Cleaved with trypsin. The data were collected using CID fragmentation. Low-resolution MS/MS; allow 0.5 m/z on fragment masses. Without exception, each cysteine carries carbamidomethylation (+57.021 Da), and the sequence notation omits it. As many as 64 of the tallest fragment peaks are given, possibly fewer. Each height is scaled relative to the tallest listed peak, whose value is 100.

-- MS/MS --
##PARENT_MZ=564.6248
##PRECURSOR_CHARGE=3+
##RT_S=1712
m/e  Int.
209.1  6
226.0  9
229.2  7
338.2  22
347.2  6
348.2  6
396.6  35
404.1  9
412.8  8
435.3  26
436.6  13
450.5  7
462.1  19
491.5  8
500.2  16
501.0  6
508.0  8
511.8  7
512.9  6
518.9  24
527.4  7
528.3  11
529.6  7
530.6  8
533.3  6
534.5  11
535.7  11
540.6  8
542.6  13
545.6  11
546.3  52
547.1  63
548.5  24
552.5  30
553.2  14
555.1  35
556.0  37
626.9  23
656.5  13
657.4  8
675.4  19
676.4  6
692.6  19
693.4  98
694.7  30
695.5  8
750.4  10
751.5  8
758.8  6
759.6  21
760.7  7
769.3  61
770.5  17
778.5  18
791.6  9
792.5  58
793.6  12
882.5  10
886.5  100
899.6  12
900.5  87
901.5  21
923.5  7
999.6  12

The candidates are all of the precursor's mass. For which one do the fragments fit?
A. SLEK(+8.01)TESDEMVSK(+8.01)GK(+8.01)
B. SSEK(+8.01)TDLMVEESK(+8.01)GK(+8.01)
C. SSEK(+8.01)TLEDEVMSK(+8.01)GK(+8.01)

Best fit: B
Tally of matched b and y ions: 4 for A, 17 for B and 6 for C.

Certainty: very high
Peak annotations: y6 2+ (347.2) | y3 (348.2) | y7 2+ (396.6) | y4 (435.3) | y8 2+ (462.1) | b9 2+ (500.2) | y9 2+ (518.9) | y14 3+ (535.7) | y5-H2O (546.3) | b10-H2O 2+ (556.0) | y11 2+ (626.9) | b6 (656.5) | y6-H2O (675.4) | y6 (693.4) | y13-H2O 2+ (750.4) | y13 2+ (759.6) | b7 or b14 2+ (769.3) | y7 (792.5) | y7 M+1 (793.6) | b8-H2O (882.5) | b8 (900.5) | b8 M+1 (901.5) | y8 (923.5) | b9 (999.6)